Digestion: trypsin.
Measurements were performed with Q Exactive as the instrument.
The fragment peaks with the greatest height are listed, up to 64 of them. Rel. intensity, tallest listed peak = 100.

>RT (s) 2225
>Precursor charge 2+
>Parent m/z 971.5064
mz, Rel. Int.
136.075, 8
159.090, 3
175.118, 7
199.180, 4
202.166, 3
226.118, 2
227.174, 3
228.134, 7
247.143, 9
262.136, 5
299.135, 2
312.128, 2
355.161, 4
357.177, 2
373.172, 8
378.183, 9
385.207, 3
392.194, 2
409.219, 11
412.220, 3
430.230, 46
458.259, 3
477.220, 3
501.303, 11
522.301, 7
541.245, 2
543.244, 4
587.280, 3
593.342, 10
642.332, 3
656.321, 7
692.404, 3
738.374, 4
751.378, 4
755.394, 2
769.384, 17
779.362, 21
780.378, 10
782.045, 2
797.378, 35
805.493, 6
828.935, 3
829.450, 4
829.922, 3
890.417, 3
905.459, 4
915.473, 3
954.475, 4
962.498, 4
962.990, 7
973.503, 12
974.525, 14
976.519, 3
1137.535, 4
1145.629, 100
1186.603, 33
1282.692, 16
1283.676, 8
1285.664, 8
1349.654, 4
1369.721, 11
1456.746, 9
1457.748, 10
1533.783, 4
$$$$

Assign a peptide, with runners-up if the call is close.
IGDSLSSHPNELVALFSR 99%

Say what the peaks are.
{"y1": 175.118, "y3": 409.219, "y4": 522.301, "y5": 593.342, "y6": 692.404, "y7": 805.493, "y10": 1145.629, "y11": 1282.692, "y12": 1369.721, "y13": 1456.746, "y15(2+)": 828.935, "b4": 373.172, "b8": 797.378, "b11": 1137.535, "b13": 1349.654, "b15": 1533.783, "y3-NH3": 392.194, "b4-H2O": 355.161, "b8-H2O": 779.362, "a8": 769.384, "precursor-H2O(2+)": 962.498, "precursor-NH3(2+)": 962.990, "internal-SSH": 312.128, "internal-NEL": 357.177, "y13 13C": 1457.748}